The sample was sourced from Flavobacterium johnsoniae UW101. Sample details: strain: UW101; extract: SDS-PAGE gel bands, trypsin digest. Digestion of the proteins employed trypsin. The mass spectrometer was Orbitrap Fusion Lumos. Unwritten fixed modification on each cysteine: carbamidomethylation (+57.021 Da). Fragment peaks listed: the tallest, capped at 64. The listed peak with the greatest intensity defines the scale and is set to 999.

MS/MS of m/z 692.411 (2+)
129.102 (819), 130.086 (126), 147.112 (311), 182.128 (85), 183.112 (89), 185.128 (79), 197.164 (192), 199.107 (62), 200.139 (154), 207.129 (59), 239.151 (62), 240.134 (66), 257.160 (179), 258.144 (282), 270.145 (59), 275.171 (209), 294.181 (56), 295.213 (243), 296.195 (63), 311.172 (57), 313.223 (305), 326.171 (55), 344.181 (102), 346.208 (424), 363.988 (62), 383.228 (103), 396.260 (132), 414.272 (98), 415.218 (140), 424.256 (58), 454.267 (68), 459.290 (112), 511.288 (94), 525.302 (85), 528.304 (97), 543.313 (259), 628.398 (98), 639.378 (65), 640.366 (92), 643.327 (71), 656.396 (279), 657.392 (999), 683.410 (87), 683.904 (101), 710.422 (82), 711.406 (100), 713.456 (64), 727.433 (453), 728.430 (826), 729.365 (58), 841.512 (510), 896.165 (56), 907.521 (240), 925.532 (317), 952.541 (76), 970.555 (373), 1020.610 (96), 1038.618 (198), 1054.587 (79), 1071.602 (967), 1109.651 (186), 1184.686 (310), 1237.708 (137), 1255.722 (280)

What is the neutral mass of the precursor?
Computed: 1382.807 Da. Method: (m/z − 1.00728) × 2.

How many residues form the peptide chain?
Length: 13 residues.

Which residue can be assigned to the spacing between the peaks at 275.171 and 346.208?
The difference is 71.037, which corresponds to alanine (A), residue mass 71.037.

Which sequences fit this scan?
{"KAITEIAPTIAQK": "99%"}

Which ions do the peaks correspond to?
m/z 657.392: y6
m/z 1071.602: y10
m/z 728.430: y7
m/z 129.102: y1-H2O
m/z 841.512: y8
m/z 727.433: b7
m/z 346.208: y3
m/z 970.555: y9
m/z 925.532: b9
m/z 147.112: y1
m/z 1184.686: y11
m/z 313.223: b3
m/z 258.144: y2-NH3
m/z 1255.722: y12
m/z 656.396: b6
m/z 543.313: b5
m/z 295.213: b3-H2O
m/z 907.521: b9-H2O
m/z 275.171: y2
m/z 1038.618: b10
m/z 1109.651: b11
m/z 257.160: y2-H2O
m/z 200.139: b2
m/z 415.218: internal AITE
m/z 1237.708: b12
m/z 396.260: b4-H2O
m/z 130.086: y1-NH3
m/z 459.290: y4
m/z 383.228: internal IAPT
m/z 344.181: internal ITE
m/z 683.904: parent-NH3++
m/z 711.406: y7-NH3
m/z 628.398: a6
m/z 414.272: b4
m/z 1020.610: b10-H2O
m/z 511.288: internal PTIAQ
m/z 640.366: y6-NH3
m/z 183.112: b2-NH3
m/z 683.410: parent-H2O++
m/z 182.128: b2-H2O
m/z 525.302: b5-H2O
m/z 185.128: internal AI
m/z 952.541: y9-H2O
m/z 454.267: b9-H2O++
m/z 296.195: b3-NH3
m/z 199.107: internal PT
m/z 270.145: internal APT
m/z 326.171: internal ITE-H2O

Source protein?
Type I phosphodiesterase/nucleotide pyrophosphatase (Fjoh_0023, A5FP14), residues 505 to 517.

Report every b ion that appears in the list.
b2, b3, b4, b5, b6, b7, b9, b10, b11 and b12.

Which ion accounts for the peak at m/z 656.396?
m/z 656.396 is b6: the first 6 residues (KAITEI), charge 1+.

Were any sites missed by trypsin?
n = 1; after K1.